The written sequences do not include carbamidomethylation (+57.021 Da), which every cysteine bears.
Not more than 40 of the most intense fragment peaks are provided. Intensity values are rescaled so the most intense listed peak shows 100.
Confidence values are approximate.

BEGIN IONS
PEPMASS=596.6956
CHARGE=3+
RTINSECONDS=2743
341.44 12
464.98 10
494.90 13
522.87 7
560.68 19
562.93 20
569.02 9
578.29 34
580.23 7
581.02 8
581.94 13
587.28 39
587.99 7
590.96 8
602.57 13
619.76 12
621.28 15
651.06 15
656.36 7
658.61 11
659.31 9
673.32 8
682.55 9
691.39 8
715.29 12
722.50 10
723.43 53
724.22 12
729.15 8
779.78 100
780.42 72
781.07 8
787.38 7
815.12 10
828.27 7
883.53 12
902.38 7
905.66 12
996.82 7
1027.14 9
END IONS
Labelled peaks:
ion	m/z
y_8	905.66
y_11^2 +ANI	602.57
y_12^2 +I	659.31
y_13^2 +E	723.43
y_14^2 +L	779.78
b_6	656.36
b_8 +NI	883.53
b_9 +L	996.82
b_10^2 +K	562.93
b_13^2 +AEG	691.39
b_13-H2O^2	682.55
precursor-H2O^3	590.96
Proposed peptides:
#1 TKLEIANILKAEGFIK 99%
Modified residues: none
Calculated mass: 1787.0557 Da
Mass error: +5.2 ppm
Matched intensity: 39%
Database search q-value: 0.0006

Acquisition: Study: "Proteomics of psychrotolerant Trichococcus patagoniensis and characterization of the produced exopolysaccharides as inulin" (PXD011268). Sample origin: Trichococcus patagoniensis. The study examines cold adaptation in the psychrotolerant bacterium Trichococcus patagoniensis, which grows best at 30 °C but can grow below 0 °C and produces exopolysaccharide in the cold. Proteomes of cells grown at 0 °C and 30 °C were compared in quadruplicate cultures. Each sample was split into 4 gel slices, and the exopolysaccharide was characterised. Cells lysed by French press; 40 µg protein run briefly on SDS gel, Coomassie stained, reduced and carbamidomethylated, cut into 4 slices, in-gel trypsin digestion; nanoLC–LTQ-Orbitrap XL MS/MS. Conditions of this sample: strain: DSM 18806T; material: cells; treatment: growth at 0 °C; extract: French press lysate, in-gel tryptic digest; fraction: gel slice d. Peptides were produced with trypsin as the protease. Method used for fragmentation: CID. MS2 resolution: low (0.5 m/z tolerance).